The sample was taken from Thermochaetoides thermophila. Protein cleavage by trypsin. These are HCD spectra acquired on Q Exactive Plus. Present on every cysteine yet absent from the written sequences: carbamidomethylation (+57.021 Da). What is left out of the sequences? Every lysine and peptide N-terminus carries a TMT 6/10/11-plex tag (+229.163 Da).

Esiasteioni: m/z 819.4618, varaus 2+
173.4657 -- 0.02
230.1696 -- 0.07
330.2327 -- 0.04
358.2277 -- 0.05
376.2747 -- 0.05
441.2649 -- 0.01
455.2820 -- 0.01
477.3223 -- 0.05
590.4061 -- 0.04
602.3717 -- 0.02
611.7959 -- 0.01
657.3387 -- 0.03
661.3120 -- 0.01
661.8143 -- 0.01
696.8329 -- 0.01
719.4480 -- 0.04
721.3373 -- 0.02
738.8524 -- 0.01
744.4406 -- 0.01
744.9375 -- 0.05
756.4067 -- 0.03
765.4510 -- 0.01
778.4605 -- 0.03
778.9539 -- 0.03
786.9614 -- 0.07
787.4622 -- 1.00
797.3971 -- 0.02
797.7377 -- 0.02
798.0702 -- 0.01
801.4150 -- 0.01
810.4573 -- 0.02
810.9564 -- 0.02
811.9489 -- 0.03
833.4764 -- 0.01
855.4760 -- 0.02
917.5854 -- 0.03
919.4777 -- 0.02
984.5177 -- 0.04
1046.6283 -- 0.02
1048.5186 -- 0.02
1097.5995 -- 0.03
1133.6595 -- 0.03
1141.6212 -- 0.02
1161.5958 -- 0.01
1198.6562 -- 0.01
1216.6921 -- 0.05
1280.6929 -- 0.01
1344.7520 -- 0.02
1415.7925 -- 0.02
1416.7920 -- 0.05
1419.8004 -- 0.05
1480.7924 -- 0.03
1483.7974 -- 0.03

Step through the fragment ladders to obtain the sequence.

Precursor at m/z 819.4618 and 2+, hence neutral mass 1636.909 Da.

y series from the C-terminal end, starting value H2O + H+ (19.018):
y1 376.2747: +357.2569 = K(+229.16)
y2 477.3223: +101.0476 = T
y3 590.4061: +113.0838 = L/I
y4 719.4480: +129.0419 = E
y6 917.5854: +198.1374 = tentatively V + V
y7 1046.6283: +129.0429 = E
y8 1133.6595: +87.0312 = S
y9 1280.6929: +147.0334 = M(+15.99)
Step from the final y ion to the whole peptide (MH+): 357.22 = Q with the terminal +229.16

b series read N-terminus first; origin at a proton (1.007):
b1 358.2277: +357.2204 = Q with the terminal +229.16
b 721.3373: +363.1096 = a stretch of undetermined residues
b 919.4777: +198.1404 = tentatively V + V
b 1048.5186: +129.0409 = E
b 1161.5958: +113.0772 = L/I
From the end of the b ladder to the whole peptide (MH+, less water): 458.31 = perhaps K(+229.16) + T (order unknown)

From these steps alone: QM[Oxidation]SE(198.1404 Da)ELTK. Mass does not tell L from I, so L stands for either.

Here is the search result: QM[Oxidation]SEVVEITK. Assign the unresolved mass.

The gap of 198.1404 is VV, calculated 198.137.
Calculated mass 1636.911 Da; observed 1636.909 Da.

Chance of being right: 99%
Assigned peaks: 376.27: y1, 477.32: y2, 590.41: y3, 719.45: y4, 917.59: y6, 1046.63: y7, 1133.66: y8, 1280.69: y9, 358.23: b1, 721.34: b4, 919.48: b6, 1048.52: b7, 1161.60: b8, 1216.69: y9-CH4SO, 441.26: b2-CH4SO, 657.34: b4-CH4SO, 756.41: b5-CH4SO, 855.48: b6-CH4SO, 984.52: b7-CH4SO, 1097.60: b8-CH4SO, 1198.66: b9-CH4SO, 330.23: a1, 787.46: prec-CH4SO++, 810.46: prec-H2O++, 230.17: tag ion, 810.96: prec-H2O++ M+1